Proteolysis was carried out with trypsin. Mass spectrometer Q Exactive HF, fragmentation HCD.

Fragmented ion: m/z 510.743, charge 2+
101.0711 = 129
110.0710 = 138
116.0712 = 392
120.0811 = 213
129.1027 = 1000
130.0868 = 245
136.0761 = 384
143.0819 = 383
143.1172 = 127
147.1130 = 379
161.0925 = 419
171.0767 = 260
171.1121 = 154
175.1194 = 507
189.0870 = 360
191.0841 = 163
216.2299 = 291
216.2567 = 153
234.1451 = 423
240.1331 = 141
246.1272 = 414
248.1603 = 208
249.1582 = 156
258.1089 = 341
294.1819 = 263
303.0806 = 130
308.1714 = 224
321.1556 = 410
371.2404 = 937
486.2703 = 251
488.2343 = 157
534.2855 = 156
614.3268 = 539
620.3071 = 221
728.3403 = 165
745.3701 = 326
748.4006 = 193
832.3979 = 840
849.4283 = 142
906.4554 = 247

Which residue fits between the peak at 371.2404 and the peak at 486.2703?
The spacing comes out at 115.0299. That corresponds to aspartate (D), residue mass 115.0269.

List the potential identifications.
STSMQDPVR
Certainty: very strong, 99%

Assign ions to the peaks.
175.1194 (y1+), 371.2404 (y3+), 486.2703 (y4+), 614.3268 (y5+), 745.3701 (y6+), 832.3979 (y7+), 189.0870 (b2+), 728.3403 (y6-NH3+), 171.0767 (b2-H2O+), 258.1089 (b3-H2O+), 161.0925 (a2+), 101.0711 (immonium Q)

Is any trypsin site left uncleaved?
None.

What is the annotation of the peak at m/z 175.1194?
The peak at m/z 175.1194 is the ion y1+, which here means the last residue (R), charge 1+.

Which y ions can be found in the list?
y1, y3, y4, y5, y6 and y7.